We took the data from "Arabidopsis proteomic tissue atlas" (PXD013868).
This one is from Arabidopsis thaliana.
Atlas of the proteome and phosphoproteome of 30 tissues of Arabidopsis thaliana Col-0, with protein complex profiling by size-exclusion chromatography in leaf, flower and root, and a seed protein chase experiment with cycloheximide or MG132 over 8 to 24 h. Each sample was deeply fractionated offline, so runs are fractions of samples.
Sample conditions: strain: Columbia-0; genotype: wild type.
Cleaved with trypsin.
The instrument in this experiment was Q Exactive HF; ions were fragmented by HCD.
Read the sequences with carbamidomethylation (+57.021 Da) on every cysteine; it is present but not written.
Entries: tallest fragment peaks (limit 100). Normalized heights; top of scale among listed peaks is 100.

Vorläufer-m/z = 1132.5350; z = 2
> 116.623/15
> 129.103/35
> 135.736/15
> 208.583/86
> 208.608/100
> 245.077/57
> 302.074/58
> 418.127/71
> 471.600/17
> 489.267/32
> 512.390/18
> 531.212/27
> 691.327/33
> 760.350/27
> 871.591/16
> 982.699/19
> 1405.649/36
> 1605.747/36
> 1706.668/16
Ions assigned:
| m/z | ion |
|---|---|
| 489.267 | y4+ |
| 691.327 | y6+ |
| 1405.649 | y13+ |
| 1605.747 | y15+ |
| 418.127 | b3+ |
| 531.212 | b4+ |
| 760.350 | b6+ |
| 129.103 | y1-H2O+ |
Hits: {"[Acetyl]-MEDLKTVEASDNVVSDNVEK": 0.90}
Chemical formula: C93H154N24O39S
Precursor error: +1.3 ppm
Explained intensity: 42%
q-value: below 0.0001